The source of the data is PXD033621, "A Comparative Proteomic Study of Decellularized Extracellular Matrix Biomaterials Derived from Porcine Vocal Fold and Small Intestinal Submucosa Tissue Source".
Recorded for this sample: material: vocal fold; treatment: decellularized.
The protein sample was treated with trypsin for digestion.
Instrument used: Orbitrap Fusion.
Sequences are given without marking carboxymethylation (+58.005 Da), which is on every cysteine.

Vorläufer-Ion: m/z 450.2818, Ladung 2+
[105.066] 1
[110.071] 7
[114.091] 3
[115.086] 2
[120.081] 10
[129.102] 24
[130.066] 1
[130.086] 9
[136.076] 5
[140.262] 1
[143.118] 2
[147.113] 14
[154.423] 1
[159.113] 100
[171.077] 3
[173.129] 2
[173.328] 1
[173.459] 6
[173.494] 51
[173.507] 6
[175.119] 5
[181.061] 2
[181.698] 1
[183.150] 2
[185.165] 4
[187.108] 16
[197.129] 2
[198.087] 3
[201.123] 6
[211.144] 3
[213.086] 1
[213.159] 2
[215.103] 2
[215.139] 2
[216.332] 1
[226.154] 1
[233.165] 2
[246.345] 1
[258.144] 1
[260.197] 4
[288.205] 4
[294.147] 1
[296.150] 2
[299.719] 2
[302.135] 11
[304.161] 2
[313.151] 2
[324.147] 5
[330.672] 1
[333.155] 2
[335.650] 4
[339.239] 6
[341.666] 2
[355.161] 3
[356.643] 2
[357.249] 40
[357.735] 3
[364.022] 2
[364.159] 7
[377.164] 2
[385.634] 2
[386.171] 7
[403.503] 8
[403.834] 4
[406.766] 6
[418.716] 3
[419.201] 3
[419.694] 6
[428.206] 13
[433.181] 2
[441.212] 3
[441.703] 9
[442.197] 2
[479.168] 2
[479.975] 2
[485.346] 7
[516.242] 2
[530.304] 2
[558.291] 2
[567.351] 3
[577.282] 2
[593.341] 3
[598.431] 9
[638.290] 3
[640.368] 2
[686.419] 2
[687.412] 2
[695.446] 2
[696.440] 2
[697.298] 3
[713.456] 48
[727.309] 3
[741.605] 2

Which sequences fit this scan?
SVDLKPLK (0.99)

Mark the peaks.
[(129.102, "y1-H2O"), (130.086, "y1-NH3"), (147.113, "y1"), (159.113, "a2"), (183.150, "internal PL-CO"), (187.108, "b2"), (211.144, "internal PL"), (215.103, "internal VD"), (226.154, "internal KP"), (260.197, "y2"), (299.719, "y5++"), (302.135, "b3"), (339.239, "y3-H2O"), (357.249, "y3"), (406.766, "y7++"), (485.346, "y4"), (598.431, "y5"), (640.368, "b6"), (695.446, "y6-H2O"), (713.456, "y6")]

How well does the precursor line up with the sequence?
The error is +0.3 ppm relative to the theoretical m/z of 450.2817.

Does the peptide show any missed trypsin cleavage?
No missed cleavages.